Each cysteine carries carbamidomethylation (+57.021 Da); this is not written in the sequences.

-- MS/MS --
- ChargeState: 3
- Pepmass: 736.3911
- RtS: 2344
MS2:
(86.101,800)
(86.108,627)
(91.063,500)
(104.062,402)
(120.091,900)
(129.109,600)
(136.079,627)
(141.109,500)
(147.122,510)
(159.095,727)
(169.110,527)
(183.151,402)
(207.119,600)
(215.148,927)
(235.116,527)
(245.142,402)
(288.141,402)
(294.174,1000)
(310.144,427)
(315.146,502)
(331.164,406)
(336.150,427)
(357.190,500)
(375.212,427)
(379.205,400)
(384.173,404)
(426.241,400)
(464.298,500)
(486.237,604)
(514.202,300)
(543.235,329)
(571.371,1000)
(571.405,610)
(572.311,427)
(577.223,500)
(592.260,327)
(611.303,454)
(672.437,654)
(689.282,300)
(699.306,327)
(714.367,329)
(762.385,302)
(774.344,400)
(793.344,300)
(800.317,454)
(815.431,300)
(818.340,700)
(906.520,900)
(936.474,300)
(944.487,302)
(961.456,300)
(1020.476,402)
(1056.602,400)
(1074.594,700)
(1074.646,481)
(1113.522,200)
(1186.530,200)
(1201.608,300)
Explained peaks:
m/z 571.371: y5+
m/z 672.437: y6+ +T
m/z 906.520: y8+ +SF
m/z 315.146: b3+ +WAG
m/z 577.223: b5+ +MM
m/z 1020.476: b10+
m/z 1056.602: y10-H2O+
m/z 818.340: b8-H2O+
Suggested sequence: WAGMMSATLALPASFTPLTLK (outside chance, 30%); alternatively WAGMMSTALALPASFTPLTLK (outside chance, 25%)
Measured neutral mass: 2206.151 Da

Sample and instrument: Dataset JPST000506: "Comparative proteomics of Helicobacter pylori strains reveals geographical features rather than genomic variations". The sample: organism: Helicobacter pylori. Proteins were proteolysed with trypsin.